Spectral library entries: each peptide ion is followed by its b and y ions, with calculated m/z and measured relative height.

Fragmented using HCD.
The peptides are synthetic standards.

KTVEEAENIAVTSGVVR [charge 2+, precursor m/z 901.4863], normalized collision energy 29
175.119 27 y1
230.150 13 b2
274.187 8 y2
329.218 13 b3
373.256 3 y3
430.277 14 y4
458.261 16 b4
517.309 18 y5
543.277 3 b10++
587.304 20 b5
618.357 57 y6
658.341 20 b6
717.425 39 y7
787.383 18 b7
788.462 100 y8
1014.510 25 b9
1015.589 55 y10
1085.547 10 b10
1144.632 51 y11
1184.616 13 b11
1215.669 50 y12
1285.663 3 b12
1344.712 28 y13
1473.754 15 y14
1572.823 5 y15

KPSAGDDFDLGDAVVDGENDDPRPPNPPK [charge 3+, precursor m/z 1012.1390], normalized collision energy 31
147.113 3 y1
226.155 15 b2
244.166 16 y2
341.218 60 y3
384.224 3 b4
451.764 100 y8++
523.743 3 b10++
556.273 5 b6
609.767 22 b12++
623.812 4 y11++
645.286 11 b13++
649.367 20 y6
671.299 12 b7
694.820 2 b14++
716.844 17 y13++
744.354 3 b15++
805.468 4 y7
818.368 6 b8
823.892 4 y15++
902.521 86 y8
908.945 6 y17++
933.395 24 b9
1017.548 4 y9
1046.479 12 b10
1132.575 3 y10
1182.559 2 y22++
1218.527 14 b12
1246.617 10 y11
1289.564 26 b13
1290.578 8 b25++
1347.599 14 b26++
1388.633 16 b14
1432.682 12 y13
1453.657 3 y28++
1487.701 6 b15
1547.708 16 y14
1602.728 5 b16
1646.777 13 y15

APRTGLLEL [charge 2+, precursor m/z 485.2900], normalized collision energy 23
132.102 38 y1
169.097 1 b2
261.145 21 y2
298.679 2 b6++
325.198 4 b3
355.221 19 b7++
374.229 6 y3
419.743 100 b8++
426.246 1 b4
449.771 5 y8++
483.267 2 b5
487.313 1 y4
544.334 1 y5
596.352 31 b6
645.382 1 y6
709.436 83 b7
801.483 2 y7
838.478 53 b8
898.536 1 y8

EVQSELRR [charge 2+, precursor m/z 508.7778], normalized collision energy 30
175.119 100 y1
229.118 16 b2
287.177 11 y4++
357.177 13 b3
394.722 37 y6++
444.257 100 y7++
660.379 26 y5
788.437 30 y6
842.437 51 b7

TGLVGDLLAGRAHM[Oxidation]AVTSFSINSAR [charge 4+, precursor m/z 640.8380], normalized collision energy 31
159.076 47 b2
175.119 20 y1
246.156 6 y2
272.160 95 b3
280.661 4 y5++
324.177 3 y6++
333.188 18 y3
371.229 17 b4
428.250 4 b5
447.231 100 y4
543.277 5 b6
555.283 26 y15+++
560.315 44 y5
631.354 11 b13++
635.664 14 y18+++
647.347 69 y6
656.361 6 b7
673.358 10 y19+++
704.872 15 b14++
705.374 12 b21+++
730.708 24 y21+++
740.390 20 b15++
763.730 34 y22+++
789.925 16 b16++
794.416 28 y7
801.425 18 y23+++
820.432 14 y24+++
840.448 11 b17++
860.931 19 y16++
881.448 37 y8
883.965 11 b18++
896.450 33 y17++
952.992 14 y18++
982.495 61 y9
1009.534 7 y19++
1081.564 12 y10
1095.558 11 y21++
1152.601 9 y11

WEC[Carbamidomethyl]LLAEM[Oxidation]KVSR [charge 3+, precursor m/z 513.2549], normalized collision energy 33
175.119 50 y1
245.161 6 y4++
262.151 48 y2
316.129 46 b2
318.679 41 y5++
361.219 70 y3
383.200 12 y6++
418.718 58 y7++
475.260 73 y8++
476.160 17 b3
489.314 58 y4
531.802 52 y9++
589.244 4 b4
611.818 100 y10++
636.350 44 y5
676.339 67 y11++
765.392 45 y6
836.429 98 y7
949.514 58 y8
1062.598 15 y9

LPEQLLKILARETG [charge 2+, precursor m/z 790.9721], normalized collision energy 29
211.144 10 b2
340.187 7 b3
462.231 8 y4
468.245 31 b4
533.268 15 y5
557.353 2 y10++
581.329 22 b5
621.382 17 y11++
638.411 11 b11++
646.352 29 y6
685.904 16 y12++
694.413 12 b6
702.932 9 b12++
734.430 100 y13++
753.456 14 b13++
759.436 37 y7
822.508 9 b7
887.531 45 y8
935.592 10 b8
1000.615 37 y9
1048.677 5 b9
1113.699 20 y10
1119.714 3 b10
1241.758 9 y11
1370.800 11 y12

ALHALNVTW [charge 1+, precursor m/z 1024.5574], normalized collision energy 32
306.145 3 y2
322.187 98 b3
393.224 100 b4
506.309 43 b5
620.352 53 b6
719.420 49 b7
820.468 12 b8
840.436 9 y7

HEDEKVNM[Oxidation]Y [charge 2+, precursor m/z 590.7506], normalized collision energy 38
182.081 23 y1
267.109 100 b2
329.117 5 y2
369.674 6 b6++
382.136 17 b3
511.178 27 b4
522.221 12 y8++
542.228 12 y4
639.273 15 b5
670.323 7 y5
738.342 7 b6
799.365 4 y6
852.385 4 b7

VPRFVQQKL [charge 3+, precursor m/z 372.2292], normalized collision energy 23
132.102 1 y1
177.118 1 b3++
197.128 1 b2
250.653 1 b4++
258.661 1 y4++
260.197 3 y2
300.187 1 b5++
308.195 1 y5++
353.230 1 b3
364.216 1 b6++
388.255 1 y3
428.245 1 b7++
459.780 3 y7++
492.293 1 b8++
500.298 11 b4
508.306 100 y8++
516.314 2 y4
599.366 1 b5
615.382 1 y5
727.425 1 b6
762.451 1 y6
855.484 1 b7

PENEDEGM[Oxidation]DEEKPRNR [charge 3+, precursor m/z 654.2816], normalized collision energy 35
227.103 65 b2
464.752 25 y7++
522.265 17 y8++
624.294 18 y10++
688.815 50 y11++
746.328 20 y12++
810.850 23 y13++
867.871 100 y14++
932.392 57 y15++